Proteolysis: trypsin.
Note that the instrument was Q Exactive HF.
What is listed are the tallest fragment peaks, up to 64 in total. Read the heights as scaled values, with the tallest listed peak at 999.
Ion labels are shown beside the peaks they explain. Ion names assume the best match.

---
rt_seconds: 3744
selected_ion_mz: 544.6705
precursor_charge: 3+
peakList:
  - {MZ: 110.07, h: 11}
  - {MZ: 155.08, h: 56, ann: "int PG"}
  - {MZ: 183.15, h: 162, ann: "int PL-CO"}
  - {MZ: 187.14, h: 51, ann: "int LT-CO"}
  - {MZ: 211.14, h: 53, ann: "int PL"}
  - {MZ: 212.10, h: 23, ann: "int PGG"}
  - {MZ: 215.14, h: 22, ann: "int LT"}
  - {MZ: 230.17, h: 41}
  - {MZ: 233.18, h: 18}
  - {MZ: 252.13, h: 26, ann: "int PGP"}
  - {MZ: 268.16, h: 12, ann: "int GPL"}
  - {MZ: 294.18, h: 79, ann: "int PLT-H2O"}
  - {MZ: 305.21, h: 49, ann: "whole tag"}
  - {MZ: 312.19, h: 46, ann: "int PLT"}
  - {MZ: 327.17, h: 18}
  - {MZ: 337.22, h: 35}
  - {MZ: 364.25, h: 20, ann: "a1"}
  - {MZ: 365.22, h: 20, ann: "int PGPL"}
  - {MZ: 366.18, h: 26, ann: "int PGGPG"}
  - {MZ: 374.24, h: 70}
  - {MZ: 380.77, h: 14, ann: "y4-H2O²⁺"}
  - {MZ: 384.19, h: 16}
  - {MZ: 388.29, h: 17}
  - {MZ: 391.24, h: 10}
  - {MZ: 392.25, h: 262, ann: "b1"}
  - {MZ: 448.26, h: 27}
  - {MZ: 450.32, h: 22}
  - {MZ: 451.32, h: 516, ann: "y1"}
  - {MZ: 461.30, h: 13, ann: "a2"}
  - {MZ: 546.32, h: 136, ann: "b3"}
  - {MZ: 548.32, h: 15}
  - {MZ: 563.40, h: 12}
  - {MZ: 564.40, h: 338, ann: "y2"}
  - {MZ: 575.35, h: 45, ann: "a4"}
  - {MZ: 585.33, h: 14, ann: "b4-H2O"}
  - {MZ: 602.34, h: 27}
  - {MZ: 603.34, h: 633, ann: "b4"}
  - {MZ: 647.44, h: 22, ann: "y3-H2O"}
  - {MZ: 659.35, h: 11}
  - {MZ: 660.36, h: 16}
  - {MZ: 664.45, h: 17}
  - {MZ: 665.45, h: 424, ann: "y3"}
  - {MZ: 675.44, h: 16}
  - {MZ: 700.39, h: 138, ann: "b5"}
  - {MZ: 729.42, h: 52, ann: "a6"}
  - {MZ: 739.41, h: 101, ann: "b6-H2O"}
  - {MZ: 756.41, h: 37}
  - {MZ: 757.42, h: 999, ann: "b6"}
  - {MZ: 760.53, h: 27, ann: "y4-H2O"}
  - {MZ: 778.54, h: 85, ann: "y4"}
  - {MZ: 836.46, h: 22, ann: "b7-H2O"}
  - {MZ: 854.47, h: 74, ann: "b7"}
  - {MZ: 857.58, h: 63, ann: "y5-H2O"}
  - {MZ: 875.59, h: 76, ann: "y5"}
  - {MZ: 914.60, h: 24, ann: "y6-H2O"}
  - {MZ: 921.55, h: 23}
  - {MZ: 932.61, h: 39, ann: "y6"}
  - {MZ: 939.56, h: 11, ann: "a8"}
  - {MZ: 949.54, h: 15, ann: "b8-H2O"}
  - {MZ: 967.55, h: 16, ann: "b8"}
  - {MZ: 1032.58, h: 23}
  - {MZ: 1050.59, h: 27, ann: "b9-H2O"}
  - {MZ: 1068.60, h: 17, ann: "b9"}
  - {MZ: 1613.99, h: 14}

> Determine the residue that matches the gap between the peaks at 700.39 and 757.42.
The difference is 57.03, which corresponds to glycine (G), residue mass 57.02.

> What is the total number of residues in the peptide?
The peptide has 11 residues.

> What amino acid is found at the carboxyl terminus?
K, lysine.

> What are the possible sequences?
* (+304.21)-SPGGPGPLTLK(+304.21), very strong, 99%

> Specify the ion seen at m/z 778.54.
m/z 778.54 is labelled y4, which refers to the last 4 residues (LTLK), charge 1+.

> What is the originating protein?
Zyxin (Zyx, D4A7U1), residues 439 to 449.

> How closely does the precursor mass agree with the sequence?
Compared with the calculated m/z (544.6707), the error amounts to -0.4 ppm.